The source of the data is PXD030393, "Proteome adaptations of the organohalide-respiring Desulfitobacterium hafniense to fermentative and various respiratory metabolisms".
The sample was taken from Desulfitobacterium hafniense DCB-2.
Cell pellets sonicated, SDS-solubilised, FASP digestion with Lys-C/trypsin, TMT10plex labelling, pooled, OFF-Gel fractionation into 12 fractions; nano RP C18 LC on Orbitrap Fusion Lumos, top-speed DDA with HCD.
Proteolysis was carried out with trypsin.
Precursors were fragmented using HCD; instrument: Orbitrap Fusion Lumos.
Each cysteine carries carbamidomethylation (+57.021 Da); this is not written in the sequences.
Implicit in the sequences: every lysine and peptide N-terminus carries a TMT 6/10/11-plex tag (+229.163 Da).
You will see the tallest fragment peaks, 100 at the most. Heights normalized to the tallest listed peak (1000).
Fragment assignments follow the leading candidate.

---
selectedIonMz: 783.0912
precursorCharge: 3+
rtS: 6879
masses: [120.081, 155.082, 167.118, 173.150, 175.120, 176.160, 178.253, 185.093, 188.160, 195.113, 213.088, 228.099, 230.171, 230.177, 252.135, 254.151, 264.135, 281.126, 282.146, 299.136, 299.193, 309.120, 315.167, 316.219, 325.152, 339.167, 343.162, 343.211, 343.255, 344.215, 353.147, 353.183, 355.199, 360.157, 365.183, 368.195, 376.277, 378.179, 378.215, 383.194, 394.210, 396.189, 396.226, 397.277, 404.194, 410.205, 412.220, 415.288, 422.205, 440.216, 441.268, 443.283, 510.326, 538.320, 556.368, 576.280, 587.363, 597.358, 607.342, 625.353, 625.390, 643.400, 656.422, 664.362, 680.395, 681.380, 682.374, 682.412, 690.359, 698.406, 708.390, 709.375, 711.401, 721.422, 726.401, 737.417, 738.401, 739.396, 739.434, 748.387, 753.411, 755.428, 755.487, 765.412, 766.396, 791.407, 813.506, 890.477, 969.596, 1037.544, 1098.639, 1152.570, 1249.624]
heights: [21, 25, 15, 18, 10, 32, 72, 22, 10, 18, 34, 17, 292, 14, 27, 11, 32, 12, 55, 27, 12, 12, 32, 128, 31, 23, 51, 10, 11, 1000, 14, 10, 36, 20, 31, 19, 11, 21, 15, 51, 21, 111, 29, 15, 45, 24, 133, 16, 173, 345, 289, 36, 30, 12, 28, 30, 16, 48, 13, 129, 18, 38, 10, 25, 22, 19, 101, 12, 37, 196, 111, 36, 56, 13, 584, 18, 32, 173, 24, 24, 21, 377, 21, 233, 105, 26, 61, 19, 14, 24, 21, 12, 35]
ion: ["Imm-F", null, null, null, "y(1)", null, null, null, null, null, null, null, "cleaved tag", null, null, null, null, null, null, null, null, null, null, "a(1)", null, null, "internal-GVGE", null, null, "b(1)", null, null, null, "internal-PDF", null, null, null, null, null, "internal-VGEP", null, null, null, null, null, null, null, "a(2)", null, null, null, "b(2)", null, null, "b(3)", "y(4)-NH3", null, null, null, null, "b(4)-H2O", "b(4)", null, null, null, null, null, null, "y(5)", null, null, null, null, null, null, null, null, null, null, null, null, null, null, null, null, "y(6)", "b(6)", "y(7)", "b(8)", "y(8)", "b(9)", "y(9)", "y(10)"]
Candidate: NVISLGVGEPDFVTPW[Dioxidation]TVR
Probability: 85%
PTMs: dioxidation on W16; Chemical formula: C104[13C]4H168N25[15N]O32; Theoretical neutral mass: 2346.2423 Da; Bond coverage: 13 of 18; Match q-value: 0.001; Source protein: Aminotransferase (Dhaf_2403, B8FTJ7); Organism: Desulfitobacterium hafniense; Neutral mass: 2346.252 Da; Residues whose order the peaks leave open: L5-G6, V7-G8, P15-V18